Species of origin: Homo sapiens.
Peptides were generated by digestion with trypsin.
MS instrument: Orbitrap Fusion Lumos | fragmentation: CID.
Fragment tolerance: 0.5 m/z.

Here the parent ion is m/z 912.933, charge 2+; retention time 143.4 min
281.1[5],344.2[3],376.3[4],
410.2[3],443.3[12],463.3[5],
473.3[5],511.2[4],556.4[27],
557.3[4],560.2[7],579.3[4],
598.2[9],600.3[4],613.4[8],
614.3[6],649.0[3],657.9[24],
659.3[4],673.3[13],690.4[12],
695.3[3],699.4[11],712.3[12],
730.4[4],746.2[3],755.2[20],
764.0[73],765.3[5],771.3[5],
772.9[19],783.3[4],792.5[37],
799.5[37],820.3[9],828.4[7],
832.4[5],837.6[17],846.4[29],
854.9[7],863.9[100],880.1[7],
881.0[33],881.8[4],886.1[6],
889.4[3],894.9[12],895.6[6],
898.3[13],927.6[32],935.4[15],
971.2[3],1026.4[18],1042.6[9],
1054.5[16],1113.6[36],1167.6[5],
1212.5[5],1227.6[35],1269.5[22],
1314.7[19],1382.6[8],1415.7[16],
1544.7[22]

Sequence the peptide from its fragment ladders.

The precursor ion (m/z 912.933, charge 2+) has a neutral mass of 1823.851 Da.

Stepping through the y ions from the C-terminus, beginning from water plus a proton (19.018):
y2 281.1: +262.1 = a gap that could be D + F, or D + M(+15.99), or M + M, or V + Y
y3 410.2: +129.1 = E
y4 511.2: +101.0 = T
y5 598.2: +87.0 = S
y6 712.3: +114.1 = N
y7 783.3: +71.0 = A
y8 898.3: +115.0 = D
y9 1026.4: +128.1 = Q
y10 1212.5: +186.1 = W
y11 1269.5: +57.0 = G
y12 1382.6: +113.1 = L/I
From the end of the y ladder to the whole peptide (MH+): 442.3 = a gap that could be G + R, or N + V, after taking off the terminal +229.16

In the b series, reading runs from the N-terminus and begins at a proton (1.007):
b1 344.2: +343.2 = N with the terminal +229.16
b2 443.3: +99.1 = V
b3 556.4: +113.1 = L/I
b4 613.4: +57.0 = G
b5 799.5: +186.1 = W
b6 927.6: +128.1 = Q
b7 1042.6: +115.0 = D
b8 1113.6: +71.0 = A
b9 1227.6: +114.0 = N
b10 1314.7: +87.1 = S
b11 1415.7: +101.0 = T
b12 1544.7: +129.0 = E
From the last b ion to the whole peptide (MH+, less water): 262.1 = a gap that could be D + F, or D + M(+15.99), or M + M, or V + Y

Putting the steps together: [TMT6plex]-NVLGWQDANSTE(262.1 Da). This is not a full sequence. L stands for leucine or isoleucine, which have the same mass.

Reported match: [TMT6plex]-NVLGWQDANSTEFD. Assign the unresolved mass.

FD weighs 262.095, for the gap of 262.1.
The peptide's calculated mass is 1823.853 Da.

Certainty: very strong
Peak assignments: y2 281.1, b1 344.2, y3 410.2, b2 443.3, y4 511.2, b3 556.4, b3 isotope 557.3, y5 598.2, b4 613.4, y6-NH3 695.3, y6 712.3, y7-H2O 765.3, y7 783.3, b5 799.5, y8 898.3, b6 927.6, y9 1026.4, b7 1042.6, b8 1113.6, y10 1212.5, b9 1227.6, y11 1269.5, b10 1314.7, y12 1382.6, b11 1415.7, b12 1544.7